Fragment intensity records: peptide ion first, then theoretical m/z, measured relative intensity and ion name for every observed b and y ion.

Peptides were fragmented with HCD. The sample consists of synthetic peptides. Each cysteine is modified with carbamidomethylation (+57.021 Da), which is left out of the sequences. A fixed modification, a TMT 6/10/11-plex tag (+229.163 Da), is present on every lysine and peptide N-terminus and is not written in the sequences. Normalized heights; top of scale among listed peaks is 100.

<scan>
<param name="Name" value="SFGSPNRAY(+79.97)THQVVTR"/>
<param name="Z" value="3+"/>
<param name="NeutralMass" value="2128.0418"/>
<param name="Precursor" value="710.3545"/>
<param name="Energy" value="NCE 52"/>
<mz_array>175.119 276.167 317.202 375.235 464.271 474.303 488.264 521.292 523.783 602.362 608.324 645.297 739.421 819.420 840.469</mz_array>
<intensity_array>100.0 22.0 50.0 16.0 25.0 18.0 18.0 46.0 11.0 20.0 54.0 11.0 14.0 8.0 6.0</intensity_array>
<assignment>"y1" "y2" "b1" "y3" "b2" "y4" "b7++" "b3" "b8++" "y5" "b4" "b9++" "y6" "b6" "y7"</assignment>
</scan>

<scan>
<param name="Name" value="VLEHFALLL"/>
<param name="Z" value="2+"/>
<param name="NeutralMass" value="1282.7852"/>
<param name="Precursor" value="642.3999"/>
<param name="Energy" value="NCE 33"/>
<mz_array>245.186 354.716 428.250 463.768 520.311 571.365 576.853 708.424 855.493 926.530</mz_array>
<intensity_array>3.0 22.0 34.0 100.0 41.0 4.0 4.0 7.0 2.0 2.0</intensity_array>
<assignment>"y2" "b4++" "b5++" "b6++" "b7++" "b3" "b8++" "b4" "b5" "b6"</assignment>
</scan>

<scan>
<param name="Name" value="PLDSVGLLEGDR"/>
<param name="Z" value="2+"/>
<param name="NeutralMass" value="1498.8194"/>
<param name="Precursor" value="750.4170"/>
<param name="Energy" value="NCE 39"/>
<mz_array>175.119 290.146 327.223 347.167 440.307 476.210 555.334 589.294 642.366 702.378 741.434 759.400 798.456 858.468 911.540 945.500 1024.624 1060.527 1153.667 1173.611 1325.715</mz_array>
<intensity_array>100.0 3.0 3.0 57.0 18.0 6.0 70.0 6.0 24.0 3.0 16.0 12.0 39.0 6.0 24.0 54.0 7.0 8.0 4.0 4.0 12.0</intensity_array>
<assignment>"y1" "y2" "b1" "y3" "b2" "y4" "b3" "y5" "b4" "y6" "b5" "y7" "b6" "y8" "b7" "y9" "b8" "y10" "b9" "y11" "b11"</assignment>
</scan>

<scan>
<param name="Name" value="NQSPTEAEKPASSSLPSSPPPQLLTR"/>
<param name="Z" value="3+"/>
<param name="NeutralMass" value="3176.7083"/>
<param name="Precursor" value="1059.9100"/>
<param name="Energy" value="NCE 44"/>
<mz_array>175.119 276.167 344.213 364.227 389.251 412.753 472.272 502.335 559.304 630.393 656.357 722.396 727.446 757.404 770.922 806.441 824.499 849.957 886.447 893.473 921.552 936.989 957.484 993.531 1008.584 1086.526 1095.616 1192.668 1261.687 1305.753 1392.785 1443.784 1479.817 1566.849 1637.886 1734.938</mz_array>
<intensity_array>56.7 9.5 100.0 1.4 10.8 4.1 81.1 12.2 62.2 5.4 1.4 27.0 20.3 12.2 2.7 5.4 27.0 5.4 37.8 8.1 63.5 8.1 16.2 2.7 10.8 25.7 9.5 44.6 2.7 6.8 6.8 2.7 4.1 4.1 2.7 12.2</intensity_array>
<assignment>"y1" "y2" "b1" "y6++" "y3" "y7++" "b2" "y4" "b3" "y5" "b4" "b9++" "y6" "b5" "b10++" "b11++" "y7" "b12++" "b6" "b13++" "y8" "b14++" "b7" "b15++" "y9" "b8" "y10" "y11" "y22++" "y12" "y13" "b9" "y14" "y15" "y16" "y17"</assignment>
</scan>

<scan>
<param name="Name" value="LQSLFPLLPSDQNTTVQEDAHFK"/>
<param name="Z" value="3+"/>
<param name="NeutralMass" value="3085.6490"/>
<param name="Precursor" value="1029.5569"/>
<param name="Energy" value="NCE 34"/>
<mz_array>330.705 343.254 366.224 376.276 423.737 471.313 488.258 523.344 552.288 558.345 601.822 652.346 660.403 671.429 702.870 731.440 759.891 818.497 823.920 846.467 881.434 915.550 973.476 975.510 1028.634 1086.560 1103.568 1135.087 1141.718 1202.637 1303.684 1404.732 1440.830 1518.775 1945.945</mz_array>
<intensity_array>8.0 9.0 4.0 28.0 3.0 10.0 4.0 31.0 5.0 12.0 8.0 9.0 22.0 45.0 5.0 21.0 5.0 100.0 5.0 16.0 1.0 5.0 23.0 16.0 49.0 11.0 23.0 5.0 64.0 13.0 11.0 7.0 4.0 4.0 2.0</intensity_array>
<assignment>"y3++" "b1" "y4++" "y1" "y5++" "b2" "y6++" "y2" "y7++" "b3" "y8++" "y9++" "y3" "b4" "y10++" "y4" "y11++" "b5" "y12++" "y5" "y13++" "b6" "y15++" "y6" "b7" "y17++" "y7" "y18++" "b8" "y8" "y9" "y10" "b11" "y11" "y15"</assignment>
</scan>

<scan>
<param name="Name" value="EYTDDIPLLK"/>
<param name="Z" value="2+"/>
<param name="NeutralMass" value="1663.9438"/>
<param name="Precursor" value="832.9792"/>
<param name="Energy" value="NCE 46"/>
<mz_array>359.213 376.276 489.360 522.276 602.444 623.324 699.497 738.351 853.378 966.462</mz_array>
<intensity_array>63.0 66.0 29.0 15.0 5.0 4.0 29.0 26.0 100.0 7.0</intensity_array>
<assignment>"b1" "y1" "y2" "b2" "y3" "b3" "y4" "b4" "b5" "b6"</assignment>
</scan>

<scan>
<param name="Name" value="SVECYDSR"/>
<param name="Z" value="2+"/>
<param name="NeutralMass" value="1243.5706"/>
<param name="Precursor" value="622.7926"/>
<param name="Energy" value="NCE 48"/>
<mz_array>175.119 262.151 317.202 377.178 416.271 540.241 545.313 700.272 705.344 983.434</mz_array>
<intensity_array>31.0 100.0 28.0 2.0 18.0 2.0 26.0 4.0 11.0 4.0</intensity_array>
<assignment>"y1" "y2" "b1" "y3" "b2" "y4" "b3" "y5" "b4" "b6"</assignment>
</scan>

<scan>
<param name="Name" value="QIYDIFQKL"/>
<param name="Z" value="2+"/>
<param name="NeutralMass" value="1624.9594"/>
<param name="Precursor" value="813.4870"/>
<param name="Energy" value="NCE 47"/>
<mz_array>358.229 471.313 489.360 617.418 634.376 749.403 764.487 862.487 877.571 1009.556</mz_array>
<intensity_array>100.0 22.0 12.0 5.0 8.0 48.0 6.0 5.0 2.0 2.0</intensity_array>
<assignment>"b1" "b2" "y2" "y3" "b3" "b4" "y4" "b5" "y5" "b6"</assignment>
</scan>

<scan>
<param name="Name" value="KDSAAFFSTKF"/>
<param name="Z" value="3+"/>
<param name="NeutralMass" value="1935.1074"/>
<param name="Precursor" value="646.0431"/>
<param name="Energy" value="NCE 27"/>
<mz_array>166.086 351.731 395.247 429.750 430.766 466.284 523.344 539.818 613.353 624.392 656.869 707.393 711.424 858.492 860.524 931.561 1005.561 1076.598 1078.630 1147.635 1225.698 1234.667</mz_array>
<intensity_array>2.2 74.2 9.0 3.4 27.0 61.8 15.7 100.0 84.3 31.5 36.0 13.5 71.9 52.8 4.5 10.1 25.8 13.5 6.7 4.5 4.5 24.7</intensity_array>
<assignment>"y1" "b2++" "b3++" "y5++" "b4++" "b5++" "y2" "b6++" "b7++" "y3" "b8++" "b9++" "y4" "y5" "b4" "b5" "y6" "y7" "b6" "y8" "b7" "y9"</assignment>
</scan>

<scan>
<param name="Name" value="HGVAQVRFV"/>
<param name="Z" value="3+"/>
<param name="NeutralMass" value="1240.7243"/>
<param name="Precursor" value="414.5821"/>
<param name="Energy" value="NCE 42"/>
<mz_array>118.086 184.118 212.629 262.163 265.155 367.229 421.256 424.251 520.324 523.319 594.356 648.383 719.420 722.415</mz_array>
<intensity_array>1.0 100.0 13.0 2.0 8.0 33.0 13.0 64.0 13.0 13.0 3.0 7.0 11.0 1.0</intensity_array>
<assignment>"y1" "b1++" "b2++" "b3++" "y2" "b1" "y3" "b2" "y4" "b3" "b4" "y5" "y6" "b5"</assignment>
</scan>

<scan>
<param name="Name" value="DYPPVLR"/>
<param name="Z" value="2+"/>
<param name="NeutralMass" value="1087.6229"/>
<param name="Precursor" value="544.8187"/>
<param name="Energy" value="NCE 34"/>
<mz_array>175.119 288.203 345.197 484.324 508.260 581.377 605.313 702.366 744.440 801.434 914.518</mz_array>
<intensity_array>100.0 5.0 74.0 7.0 83.0 38.0 17.0 3.0 83.0 55.0 20.0</intensity_array>
<assignment>"y1" "y2" "b1" "y4" "b2" "y5" "b3" "b4" "y6" "b5" "b6"</assignment>
</scan>

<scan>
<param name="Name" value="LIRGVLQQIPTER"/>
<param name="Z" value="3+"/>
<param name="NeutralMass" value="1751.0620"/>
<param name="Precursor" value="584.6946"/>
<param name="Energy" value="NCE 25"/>
<mz_array>175.119 251.635 306.723 343.254 384.768 436.235 441.310 456.338 502.262 505.340 569.369 612.439 615.346 625.911 705.415 724.961 743.405 789.482 871.463 984.547 1137.731 1140.637 1250.815</mz_array>
<intensity_array>82.0 4.0 8.0 6.0 3.0 4.0 6.0 2.0 39.0 14.0 45.0 2.0 12.0 75.0 6.0 12.0 12.0 100.0 9.0 3.0 3.0 3.0 4.0</intensity_array>
<assignment>"y1" "y4++" "b3++" "b1" "b5++" "y7++" "b6++" "b2" "y4" "b7++" "b8++" "b3" "y5" "b9++" "y12++" "b11++" "y6" "b12++" "y7" "y8" "b8" "y10" "b9"</assignment>
</scan>

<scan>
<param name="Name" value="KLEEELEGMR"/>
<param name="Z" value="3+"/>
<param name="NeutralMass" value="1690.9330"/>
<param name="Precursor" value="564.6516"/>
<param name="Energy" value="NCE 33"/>
<mz_array>175.119 294.218 306.159 350.760 363.181 415.281 479.802 492.223 544.324 600.866 605.308 665.387 693.898 734.350 759.418 863.393 992.435 1105.519</mz_array>
<intensity_array>66.0 28.0 3.0 19.0 65.0 54.0 35.0 7.0 98.0 56.0 20.0 100.0 94.0 11.0 33.0 15.0 7.0 9.0</intensity_array>
<assignment>"y1" "b1++" "y2" "b2++" "y3" "b3++" "b4++" "y4" "b5++" "b6++" "y5" "b7++" "b8++" "y6" "b9++" "y7" "y8" "y9"</assignment>
</scan>